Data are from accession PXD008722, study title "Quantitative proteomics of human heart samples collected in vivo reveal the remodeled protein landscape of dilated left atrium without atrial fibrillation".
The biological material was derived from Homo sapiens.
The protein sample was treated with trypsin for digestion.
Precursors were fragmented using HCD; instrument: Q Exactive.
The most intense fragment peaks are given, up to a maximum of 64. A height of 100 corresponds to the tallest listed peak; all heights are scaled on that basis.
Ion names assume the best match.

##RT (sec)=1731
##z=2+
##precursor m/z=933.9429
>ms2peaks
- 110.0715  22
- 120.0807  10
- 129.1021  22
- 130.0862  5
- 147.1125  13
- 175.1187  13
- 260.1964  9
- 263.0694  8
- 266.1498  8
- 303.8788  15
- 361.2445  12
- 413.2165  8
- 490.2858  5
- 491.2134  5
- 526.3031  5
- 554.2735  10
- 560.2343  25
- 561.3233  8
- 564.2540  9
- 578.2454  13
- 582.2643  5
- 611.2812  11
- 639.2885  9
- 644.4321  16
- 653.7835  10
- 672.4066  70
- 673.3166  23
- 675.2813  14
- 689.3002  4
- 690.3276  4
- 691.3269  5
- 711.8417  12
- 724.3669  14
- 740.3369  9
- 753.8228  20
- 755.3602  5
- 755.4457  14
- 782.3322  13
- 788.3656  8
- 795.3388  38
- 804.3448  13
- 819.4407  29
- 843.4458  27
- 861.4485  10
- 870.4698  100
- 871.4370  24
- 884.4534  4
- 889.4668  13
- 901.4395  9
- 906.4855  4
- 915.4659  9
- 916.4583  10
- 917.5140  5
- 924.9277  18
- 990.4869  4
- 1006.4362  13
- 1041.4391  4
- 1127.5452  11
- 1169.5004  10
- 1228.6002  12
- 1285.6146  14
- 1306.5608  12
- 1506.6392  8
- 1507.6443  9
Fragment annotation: b14-18^2+ 795.3388, imm(H) 110.0715, y1-18 129.1021, b13^2+ 753.8228, precursor-18^2+ 924.9277, y11 1285.6146, b9 1006.4362, y1 147.1125, b14^2+ 804.3448, y12^2+ 711.8417, y3 361.2445, b11 1306.5608, y10 1228.6002, y9 1127.5452, y7 861.4485, b10 1169.5004, imm(F) 120.0807, a5 554.2735, b11^2+ 653.7835, y2 260.1964, b6 639.2885, b7 740.3369, b13 isotope 1507.6443, b5-18 564.2540, y5 561.3233, b13 1506.6392, y1-17 130.0862, b5 582.2643, y4 490.2858, y13^2+ 755.3602, y8 990.4869, b12^2+ 689.3002
Sequence: LN(-nh3)FSHGTHEYHAETIK
Estimated confidence: 0.70